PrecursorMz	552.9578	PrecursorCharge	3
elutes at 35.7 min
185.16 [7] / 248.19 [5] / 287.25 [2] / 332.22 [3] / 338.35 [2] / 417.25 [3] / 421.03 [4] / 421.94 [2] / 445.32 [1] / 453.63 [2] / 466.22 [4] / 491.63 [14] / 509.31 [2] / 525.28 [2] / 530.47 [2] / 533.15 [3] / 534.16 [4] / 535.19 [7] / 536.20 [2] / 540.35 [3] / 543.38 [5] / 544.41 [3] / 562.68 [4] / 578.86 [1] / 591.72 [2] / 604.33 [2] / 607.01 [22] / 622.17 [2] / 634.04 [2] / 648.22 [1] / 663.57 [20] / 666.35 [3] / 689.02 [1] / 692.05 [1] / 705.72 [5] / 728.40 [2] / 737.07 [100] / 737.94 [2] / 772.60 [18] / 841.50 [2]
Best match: IAFIAQHVEN[+0.9840]GLDTK
Conf.: strong
Mods: deamidation on N10
Monoisotopic mass: 1655.8519 Da
Backbone bonds with an ion: 6 of 14
Protein: Uncharacterized protein (Tb07.28B13.550, Q57WG6)
Protein positions: 316-330
Protein's organism: Trypanosoma brucei
Precursor neutral mass: 1655.852 Da
Residues the ladder does not order: A5-N10, G11-D13, T14-K15
Explained peaks: [(185.16, "b(2)"), (248.19, "y(2)"), (332.22, "b(3)"), (491.63, "y(13)^3"), (533.15, "y(5)"), (607.01, "y(11)^2"), (663.57, "y(12)^2"), (737.07, "y(13)^2"), (772.60, "y(14)^2")]

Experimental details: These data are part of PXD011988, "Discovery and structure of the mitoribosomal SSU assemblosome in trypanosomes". Species of origin: Trypanosoma brucei brucei TREU927. Recorded for this sample: strain: TREU927; material: affinity-purified mitoribosomal small subunit assembly intermediate. enzyme=trypsin. Instrument of acquisition: LTQ Orbitrap Elite. Low-resolution MS/MS; allow 0.5 m/z on fragment masses.